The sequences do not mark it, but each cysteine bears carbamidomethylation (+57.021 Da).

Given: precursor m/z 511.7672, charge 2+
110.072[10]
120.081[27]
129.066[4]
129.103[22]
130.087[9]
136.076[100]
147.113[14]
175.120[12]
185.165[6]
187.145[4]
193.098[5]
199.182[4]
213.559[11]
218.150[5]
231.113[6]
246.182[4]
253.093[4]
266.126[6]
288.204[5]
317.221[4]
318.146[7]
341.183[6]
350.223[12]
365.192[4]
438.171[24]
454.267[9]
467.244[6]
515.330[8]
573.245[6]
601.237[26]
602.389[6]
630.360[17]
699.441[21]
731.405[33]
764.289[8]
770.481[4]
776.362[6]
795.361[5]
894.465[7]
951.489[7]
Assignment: AGYTDNLIR (99%)
Modified residues: none; Chemical formula: C44H71N13O15; Bond coverage: 7 of 8; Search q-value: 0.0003; From protein: Small ribosomal subunit protein RACK1 (gnb2l1, O42248); Cleavage: one end was not made by the enzyme
Fragment ions: 175.12 is y(1)+ | 288.20 is y(2)+ | 515.33 is y(4)+ | 630.36 is y(5)+ | 731.41 is y(6)+ | 894.47 is y(7)+ | 951.49 is y(8)+ | 129.07 is b(2)+ | 467.24 is y(8)-H2O++ | 136.08 is Imm-Y

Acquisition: The sample derives from Danio rerio. The enzyme used for digestion was trypsin. Setup: Q Exactive HF, HCD.